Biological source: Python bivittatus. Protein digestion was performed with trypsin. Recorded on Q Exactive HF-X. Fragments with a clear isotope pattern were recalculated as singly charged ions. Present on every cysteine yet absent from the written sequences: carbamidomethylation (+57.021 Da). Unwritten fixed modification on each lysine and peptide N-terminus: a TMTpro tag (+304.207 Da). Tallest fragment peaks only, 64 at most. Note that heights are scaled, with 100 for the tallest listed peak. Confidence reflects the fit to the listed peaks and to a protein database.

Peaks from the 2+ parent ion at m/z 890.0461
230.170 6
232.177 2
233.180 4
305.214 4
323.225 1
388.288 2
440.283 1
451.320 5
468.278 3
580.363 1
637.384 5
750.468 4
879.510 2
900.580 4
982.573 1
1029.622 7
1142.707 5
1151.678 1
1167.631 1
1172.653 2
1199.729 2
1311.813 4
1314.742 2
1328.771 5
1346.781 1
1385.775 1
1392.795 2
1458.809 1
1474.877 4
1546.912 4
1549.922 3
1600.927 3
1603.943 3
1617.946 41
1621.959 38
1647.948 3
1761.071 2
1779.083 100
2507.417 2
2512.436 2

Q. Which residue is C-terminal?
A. K (lysine).

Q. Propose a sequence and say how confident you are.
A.
#1 YKELGEK: very strong

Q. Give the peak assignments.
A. 451.320 -> y1 +K, 580.363 -> y2 +E, 637.384 -> y3 +G, 750.468 -> y4 +L, 879.510 -> y5 +E, 1311.813 -> y6 +K, 468.278 -> b1 +Y, 900.580 -> b2 +K, 1029.622 -> b3 +E, 1142.707 -> b4 +L, 1199.729 -> b5 +G, 1328.771 -> b6 +E, 440.283 -> a1, 1779.083 -> precursor, 305.214 -> intact tag